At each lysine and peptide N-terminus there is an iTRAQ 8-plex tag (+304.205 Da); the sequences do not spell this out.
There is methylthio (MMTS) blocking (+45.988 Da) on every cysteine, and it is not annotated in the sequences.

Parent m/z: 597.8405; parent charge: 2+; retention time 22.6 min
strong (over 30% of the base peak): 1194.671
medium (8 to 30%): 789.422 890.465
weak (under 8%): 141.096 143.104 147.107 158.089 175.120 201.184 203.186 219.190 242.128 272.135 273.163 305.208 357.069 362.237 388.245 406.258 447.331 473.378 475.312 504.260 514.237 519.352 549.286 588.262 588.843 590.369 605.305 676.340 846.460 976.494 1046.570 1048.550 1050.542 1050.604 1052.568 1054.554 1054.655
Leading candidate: TIATSQNR
Confidence: 0.99
Formula: C42[13C]7H87N16[15N]O17; Calculated monoisotopic mass: 1193.6671 Da; Share of listed intensity explained: 20%; Backbone bonds with an ion: 5 of 7; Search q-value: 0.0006; Protein's organism: Homo sapiens; Neutral mass: 1193.666 Da; Residues whose order the peaks leave open: S5-N7
Fragment assignments: y1 at 175.12, y4 at 504.26, y5 at 605.31, y6 at 676.34, y7 at 789.42, b1 at 406.26, b2 at 519.35, y2-17 at 272.14, y5-17 at 588.26, precursor-18^2 at 588.84

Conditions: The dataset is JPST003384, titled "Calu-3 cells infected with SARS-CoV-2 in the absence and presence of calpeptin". Sampled organism(s): Homo sapiens. Sample conditions: strain: Calu-3; material: cells. Digest: trypsin. The mass spectrometer used for acquisition was TripleTOF 5600.